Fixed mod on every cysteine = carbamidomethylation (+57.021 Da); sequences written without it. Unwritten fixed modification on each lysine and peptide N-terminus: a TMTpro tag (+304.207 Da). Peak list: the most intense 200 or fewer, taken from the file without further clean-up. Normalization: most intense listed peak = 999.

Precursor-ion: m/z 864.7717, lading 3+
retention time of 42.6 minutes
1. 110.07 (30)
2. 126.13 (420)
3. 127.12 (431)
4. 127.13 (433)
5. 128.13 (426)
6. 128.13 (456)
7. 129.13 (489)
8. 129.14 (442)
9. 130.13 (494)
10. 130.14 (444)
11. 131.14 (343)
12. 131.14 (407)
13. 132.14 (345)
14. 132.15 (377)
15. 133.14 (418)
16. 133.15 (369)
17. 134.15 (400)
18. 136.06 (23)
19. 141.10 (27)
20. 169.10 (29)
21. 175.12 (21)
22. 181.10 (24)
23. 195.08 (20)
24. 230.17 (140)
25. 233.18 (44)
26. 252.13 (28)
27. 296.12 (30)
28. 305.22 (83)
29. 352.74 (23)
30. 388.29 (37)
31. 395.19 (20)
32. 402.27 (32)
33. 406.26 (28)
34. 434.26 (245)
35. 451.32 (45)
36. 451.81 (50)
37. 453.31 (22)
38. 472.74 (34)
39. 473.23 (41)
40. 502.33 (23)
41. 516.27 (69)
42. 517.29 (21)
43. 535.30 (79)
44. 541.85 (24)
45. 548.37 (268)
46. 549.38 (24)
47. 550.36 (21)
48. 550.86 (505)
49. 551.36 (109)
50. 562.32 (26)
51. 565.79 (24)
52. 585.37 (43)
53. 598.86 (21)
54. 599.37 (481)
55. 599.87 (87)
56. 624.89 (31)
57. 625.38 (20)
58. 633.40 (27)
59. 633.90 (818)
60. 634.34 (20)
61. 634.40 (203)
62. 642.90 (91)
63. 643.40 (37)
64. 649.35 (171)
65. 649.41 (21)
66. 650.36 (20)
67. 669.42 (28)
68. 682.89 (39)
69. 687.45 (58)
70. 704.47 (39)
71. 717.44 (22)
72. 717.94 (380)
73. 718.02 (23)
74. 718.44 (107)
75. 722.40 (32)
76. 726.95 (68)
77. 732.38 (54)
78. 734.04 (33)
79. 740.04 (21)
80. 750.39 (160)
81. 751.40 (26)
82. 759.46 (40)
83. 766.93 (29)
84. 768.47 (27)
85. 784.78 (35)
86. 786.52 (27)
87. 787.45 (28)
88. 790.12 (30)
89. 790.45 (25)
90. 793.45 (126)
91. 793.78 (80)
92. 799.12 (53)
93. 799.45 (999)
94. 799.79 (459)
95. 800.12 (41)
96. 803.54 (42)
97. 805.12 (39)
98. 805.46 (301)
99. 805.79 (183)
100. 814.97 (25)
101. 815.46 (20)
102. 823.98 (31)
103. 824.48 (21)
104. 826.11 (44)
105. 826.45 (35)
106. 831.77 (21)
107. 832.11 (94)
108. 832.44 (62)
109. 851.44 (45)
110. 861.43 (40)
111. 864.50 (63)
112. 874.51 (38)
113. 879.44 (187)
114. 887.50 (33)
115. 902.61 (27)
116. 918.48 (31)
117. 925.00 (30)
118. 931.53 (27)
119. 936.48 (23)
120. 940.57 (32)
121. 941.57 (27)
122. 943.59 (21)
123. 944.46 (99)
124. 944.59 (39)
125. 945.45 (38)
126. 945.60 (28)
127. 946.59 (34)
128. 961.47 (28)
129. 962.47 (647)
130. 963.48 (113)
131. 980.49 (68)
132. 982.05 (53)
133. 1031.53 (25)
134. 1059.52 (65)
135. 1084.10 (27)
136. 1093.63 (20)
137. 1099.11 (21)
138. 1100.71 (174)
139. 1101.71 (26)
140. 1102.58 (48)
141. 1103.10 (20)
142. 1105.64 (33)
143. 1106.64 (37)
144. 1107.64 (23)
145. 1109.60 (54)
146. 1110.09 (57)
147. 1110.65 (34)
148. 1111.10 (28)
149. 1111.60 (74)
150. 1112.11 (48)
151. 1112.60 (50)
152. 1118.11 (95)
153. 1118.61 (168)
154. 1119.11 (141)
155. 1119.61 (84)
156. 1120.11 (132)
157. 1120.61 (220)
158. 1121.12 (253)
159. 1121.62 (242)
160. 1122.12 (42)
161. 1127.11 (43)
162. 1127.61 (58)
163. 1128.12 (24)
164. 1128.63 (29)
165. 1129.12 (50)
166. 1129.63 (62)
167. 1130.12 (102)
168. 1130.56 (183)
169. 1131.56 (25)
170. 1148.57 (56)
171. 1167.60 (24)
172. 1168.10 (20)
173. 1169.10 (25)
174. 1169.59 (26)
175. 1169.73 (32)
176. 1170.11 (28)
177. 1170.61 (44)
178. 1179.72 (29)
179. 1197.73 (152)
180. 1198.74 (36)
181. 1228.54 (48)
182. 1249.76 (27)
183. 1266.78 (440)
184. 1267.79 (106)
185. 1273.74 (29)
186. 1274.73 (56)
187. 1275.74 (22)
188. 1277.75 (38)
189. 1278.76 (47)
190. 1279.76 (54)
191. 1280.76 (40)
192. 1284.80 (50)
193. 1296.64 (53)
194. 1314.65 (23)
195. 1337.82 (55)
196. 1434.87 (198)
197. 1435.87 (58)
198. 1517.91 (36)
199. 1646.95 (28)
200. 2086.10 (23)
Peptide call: ETNTET(+79.97)PAPS(+79.97)PTVVRPK (confidence 0.99)
Mass error: +1.5 ppm; Matched intensity: 61%; Backbone bonds with an ion: 14 of 16; Species: Homo sapiens; Stretches of unproven order: P7-A8, P9-S10
Interpreted peaks:
* 451.32 = y1+
* 548.37 = y2+
* 704.47 = y3+
* 352.74 = y3++
* 803.54 = y4+
* 402.27 = y4++
* 902.61 = y5+
* 451.81 = y5++
* 502.33 = y6++
* 1100.71 = y7+
* 550.86 = y7++
* 682.89 = y9++
* 766.93 = y11++
* 434.26 = b1+
* 535.30 = b2+
* 649.35 = b3+
* 750.39 = b4+
* 879.44 = b5+
* 1228.54 = b8+
* 687.45 = y3-NH3+
* 786.52 = y4-NH3+
* 541.85 = y7-H2O++
* 1169.73 = y8-H3PO4+
* 585.37 = y8-H3PO4++
* 1266.78 = y9-H3PO4+
* 633.90 = y9-H3PO4++
* 1337.82 = y10-H3PO4+
* 669.42 = y10-H3PO4++
* 1434.87 = y11-H3PO4+
* 717.94 = y11-H3PO4++
* 517.29 = b2-H2O+
* 732.38 = b4-H2O+
* 861.43 = b5-H2O+
* 962.47 = b6-H3PO4+
* 1059.52 = b7-H3PO4+
* 1130.56 = b8-H3PO4+
* 406.26 = a1+
* 722.40 = a4+
* 851.44 = a5+
* 832.11 = parent-H3PO4+++
* 141.10 = int PA-CO
* 169.10 = int PA
* 305.22 = whole tag
* 126.13 = tag reporter
* 127.12 = tag reporter
* 127.13 = tag reporter
* 128.13 = tag reporter
* 128.13 = tag reporter
* 129.13 = tag reporter
* 129.14 = tag reporter
* 130.13 = tag reporter
* 130.14 = tag reporter
* 131.14 = tag reporter
* 131.14 = tag reporter
* 132.14 = tag reporter
* 132.15 = tag reporter
* 133.14 = tag reporter
* 133.15 = tag reporter
* 134.15 = tag reporter
* 549.38 = y2+ 13C
* 551.36 = y7++ 13C
* 634.40 = y9-H3PO4++ 13C
* 650.36 = b3+ 13C
* 718.44 = y11-H3PO4++ 13C
* 751.40 = b4+ 13C
* 832.44 = parent-H3PO4+++ 13C
* 963.48 = b6-H3PO4+ 13C
* 1101.71 = y7+ 13C
* 1131.56 = b8-H3PO4+ 13C
* 1267.79 = y9-H3PO4+ 13C
* 1435.87 = y11-H3PO4+ 13C

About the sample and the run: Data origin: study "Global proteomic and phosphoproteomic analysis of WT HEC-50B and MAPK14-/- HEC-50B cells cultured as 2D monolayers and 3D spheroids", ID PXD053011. The analysed material came from Homo sapiens. The sample: strain: HEC-50B; material: cells; time: 12 days culture; extract: phosphopeptides (Fe-NTA enrichment); mixed conditions: wild type and MAPK14 knockout, 2D monolayer and 3D spheroid; fraction: 2. The peptides result from digestion with trypsin. The peptide ions were fragmented by HCD; the mass spectrometer was Orbitrap Exploris 480.